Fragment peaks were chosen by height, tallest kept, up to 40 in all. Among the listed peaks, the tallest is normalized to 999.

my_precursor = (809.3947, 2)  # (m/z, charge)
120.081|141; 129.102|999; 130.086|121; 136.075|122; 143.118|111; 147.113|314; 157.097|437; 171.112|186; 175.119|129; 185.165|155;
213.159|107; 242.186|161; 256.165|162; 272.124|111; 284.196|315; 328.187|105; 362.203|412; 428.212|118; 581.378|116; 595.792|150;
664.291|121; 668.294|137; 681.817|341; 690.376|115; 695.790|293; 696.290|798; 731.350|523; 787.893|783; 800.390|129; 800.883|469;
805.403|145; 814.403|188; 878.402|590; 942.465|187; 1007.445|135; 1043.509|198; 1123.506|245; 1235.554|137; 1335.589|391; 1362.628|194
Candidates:
  (+43.01)-LVGDFTHDQSISQK | 99%
Molecular formula: C69H108N20O25
Precursor mass error: -2.8 ppm
Matched intensity: 50%
Source protein: Nuclear pore complex protein Nup205 (NUP205, Q92621)
Residues: 933-946
Precursor neutral mass: 1616.775 Da
Peaks accounted for:
120.081 Imm-F
129.102 a1
130.086 y1-NH3
147.113 y1
157.097 b1
256.165 b2
272.124 internal VGD
362.203 y3
428.212 b4
595.792 y10^2
681.817 y12^2
690.376 y6
731.350 y13^2
800.390 parent-H2O^2
800.883 parent-NH3^2
805.403 y7
942.465 y8
1043.509 y9
1362.628 y12

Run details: Species of origin: Homo sapiens. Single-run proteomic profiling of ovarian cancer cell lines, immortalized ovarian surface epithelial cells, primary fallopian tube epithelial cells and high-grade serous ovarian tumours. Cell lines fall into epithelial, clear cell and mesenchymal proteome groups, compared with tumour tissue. The sample: material: cell line; strain: 59M. Cleavage enzyme: trypsin. The fragments were produced by HCD.